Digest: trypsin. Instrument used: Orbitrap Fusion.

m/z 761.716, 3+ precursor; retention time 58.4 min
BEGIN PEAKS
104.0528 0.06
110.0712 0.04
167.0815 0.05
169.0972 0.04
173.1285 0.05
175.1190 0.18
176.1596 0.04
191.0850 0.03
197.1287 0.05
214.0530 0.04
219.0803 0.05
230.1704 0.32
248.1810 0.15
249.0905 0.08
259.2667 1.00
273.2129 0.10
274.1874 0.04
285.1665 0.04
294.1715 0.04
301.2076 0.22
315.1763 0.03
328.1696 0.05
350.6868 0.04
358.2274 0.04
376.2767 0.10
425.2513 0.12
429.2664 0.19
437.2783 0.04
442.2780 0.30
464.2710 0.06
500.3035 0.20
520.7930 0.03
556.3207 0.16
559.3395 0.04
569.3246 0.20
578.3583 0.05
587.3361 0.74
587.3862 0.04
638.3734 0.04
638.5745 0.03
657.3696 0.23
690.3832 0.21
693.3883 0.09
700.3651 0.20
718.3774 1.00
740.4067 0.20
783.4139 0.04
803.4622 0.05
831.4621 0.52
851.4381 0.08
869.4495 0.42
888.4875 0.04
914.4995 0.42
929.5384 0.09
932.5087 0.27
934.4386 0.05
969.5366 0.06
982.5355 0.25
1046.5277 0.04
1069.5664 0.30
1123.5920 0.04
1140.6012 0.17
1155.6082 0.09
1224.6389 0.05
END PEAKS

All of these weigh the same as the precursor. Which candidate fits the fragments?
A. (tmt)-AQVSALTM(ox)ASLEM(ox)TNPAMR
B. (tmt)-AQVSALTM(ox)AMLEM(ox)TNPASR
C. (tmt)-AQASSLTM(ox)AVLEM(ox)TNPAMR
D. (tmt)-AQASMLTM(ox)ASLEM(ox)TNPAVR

D. b and y ions matched in the spectrum: 3 for A, 3 for B, 6 for C and 13 for D.

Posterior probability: 0.99
Assigned peaks:
m/z 104.05: Imm-M
m/z 169.10: int. PA
m/z 175.12: y1
m/z 191.09: int. SM-CO
m/z 219.08: int. SM
m/z 230.17: intact tag
m/z 249.09: int. TM(ox)
m/z 273.21: a1
m/z 274.19: y2
m/z 301.21: b1
m/z 425.25: y4-NH3
m/z 429.27: b2
m/z 442.28: y4
m/z 500.30: b3
m/z 556.32: y5
m/z 559.34: a4
m/z 569.32: b4-H2O
m/z 587.34: b4
m/z 657.37: y6
m/z 690.38: a5
m/z 700.37: b5-H2O
m/z 718.38: b5
m/z 740.41: y7-CH4SO
m/z 803.46: a6
m/z 831.46: b6
m/z 869.45: y8-CH4SO
m/z 914.50: b7-H2O
m/z 932.51: b7
m/z 982.54: y9-CH4SO
m/z 1046.53: y9
m/z 1069.57: y10-CH4SO
m/z 1140.60: y11-CH4SO